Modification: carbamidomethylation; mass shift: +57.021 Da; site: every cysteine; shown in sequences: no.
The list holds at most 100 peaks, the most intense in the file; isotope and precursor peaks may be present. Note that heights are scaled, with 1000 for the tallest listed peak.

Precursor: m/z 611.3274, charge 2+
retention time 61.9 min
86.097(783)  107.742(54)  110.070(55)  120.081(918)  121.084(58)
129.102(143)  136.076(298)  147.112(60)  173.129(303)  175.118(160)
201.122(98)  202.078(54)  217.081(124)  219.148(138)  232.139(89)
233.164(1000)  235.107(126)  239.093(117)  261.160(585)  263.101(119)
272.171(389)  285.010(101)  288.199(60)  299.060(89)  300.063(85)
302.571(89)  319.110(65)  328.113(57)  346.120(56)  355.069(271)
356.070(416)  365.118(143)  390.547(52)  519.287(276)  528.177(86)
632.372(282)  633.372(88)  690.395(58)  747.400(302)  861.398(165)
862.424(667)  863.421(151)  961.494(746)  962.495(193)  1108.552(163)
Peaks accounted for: 175.118 is y1 +R, 232.139 is y2 +G, 519.287 is y5 +STV, 632.372 is y6 +L, 747.400 is y7 +D, 862.424 is y8 +D, 961.494 is y9 +V, 1108.552 is y10 +F, 261.160 is b2 +LF, 233.164 is a2, 173.129 is internal-LS-CO, 201.122 is internal-LS, 86.097 is immonium L/I, 120.081 is immonium F, 121.084 is immonium F M+1, 633.372 is y6 M+1, 863.421 is y8 M+1, 962.495 is y9 M+1
Ranking: {"LFVDDLSTVGR": "near certain, 99%"}
Modified residues: none; Formula: C54H88N14O18; Theoretical neutral mass: 1220.6401 Da; Intensity explained: 66%; Cleavages seen: 8 of 10; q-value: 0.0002; Precursor neutral mass: 1220.640 Da; Residues whose order the peaks leave open: S7-V9

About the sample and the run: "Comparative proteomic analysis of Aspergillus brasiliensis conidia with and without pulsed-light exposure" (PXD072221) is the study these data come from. Sample from Aspergillus brasiliensis CBS 101740. Recorded for this sample: strain: CBS 101740; material: conidia; treatment: pulsed light; dose: 1.24 J/cm2. Proteolytic enzyme: trypsin. The measurements were made on Q Exactive HF.